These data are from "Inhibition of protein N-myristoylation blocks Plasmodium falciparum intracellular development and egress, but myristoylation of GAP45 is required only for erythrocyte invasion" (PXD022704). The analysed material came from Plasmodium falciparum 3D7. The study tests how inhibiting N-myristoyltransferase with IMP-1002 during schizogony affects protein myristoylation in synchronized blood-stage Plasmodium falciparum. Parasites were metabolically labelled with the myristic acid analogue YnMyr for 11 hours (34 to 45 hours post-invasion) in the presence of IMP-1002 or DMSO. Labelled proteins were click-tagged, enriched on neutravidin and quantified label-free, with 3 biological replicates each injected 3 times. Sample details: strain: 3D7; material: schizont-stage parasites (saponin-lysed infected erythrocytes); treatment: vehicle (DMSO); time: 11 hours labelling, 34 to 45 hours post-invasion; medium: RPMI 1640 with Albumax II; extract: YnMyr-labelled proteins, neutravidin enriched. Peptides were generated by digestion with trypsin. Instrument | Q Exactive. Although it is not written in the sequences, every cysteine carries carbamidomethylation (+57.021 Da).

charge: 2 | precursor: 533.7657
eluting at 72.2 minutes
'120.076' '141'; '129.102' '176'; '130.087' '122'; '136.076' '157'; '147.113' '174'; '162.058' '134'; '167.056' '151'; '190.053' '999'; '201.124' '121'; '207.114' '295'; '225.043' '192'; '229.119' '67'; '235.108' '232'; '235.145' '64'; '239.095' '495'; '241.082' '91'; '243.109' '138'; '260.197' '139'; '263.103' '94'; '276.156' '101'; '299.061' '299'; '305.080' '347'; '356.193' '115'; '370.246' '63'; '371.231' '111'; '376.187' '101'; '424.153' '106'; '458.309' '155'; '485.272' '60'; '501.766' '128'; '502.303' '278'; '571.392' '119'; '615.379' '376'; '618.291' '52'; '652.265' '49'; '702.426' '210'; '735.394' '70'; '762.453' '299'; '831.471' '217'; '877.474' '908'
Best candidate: (+42.01)-M(+15.99)DFLNQIK
Estimated confidence: 99%
Matched intensity: 64%; Bonds covered: 6 of 7; Protein: Bax inhibitor 1, putative (PF3D7_1459800, Q8IKN3); Location: 1-8; Taxon: Plasmodium falciparum; Measured neutral mass: 1065.517 Da
Matched peaks: 147.113 (y(1)) | 260.197 (y(2)) | 502.303 (y(4)) | 615.379 (y(5)) | 762.453 (y(6)) | 877.474 (y(7)) | 190.053 (b(1)) | 305.080 (b(2)) | 129.102 (y(1)-H2O) | 130.087 (y(1)-NH3) | 370.246 (y(3)-H2O) | 371.231 (y(3)-NH3) | 485.272 (y(4)-NH3) | 241.082 (b(2)-CH4SO) | 162.058 (a(1)) | 424.153 (a(3)) | 501.766 (p-CH4SO++) | 235.108 (internal DF-CO) | 243.109 (internal NQ) | 263.103 (internal DF) | 356.193 (internal LNQ) | 376.187 (internal DFL)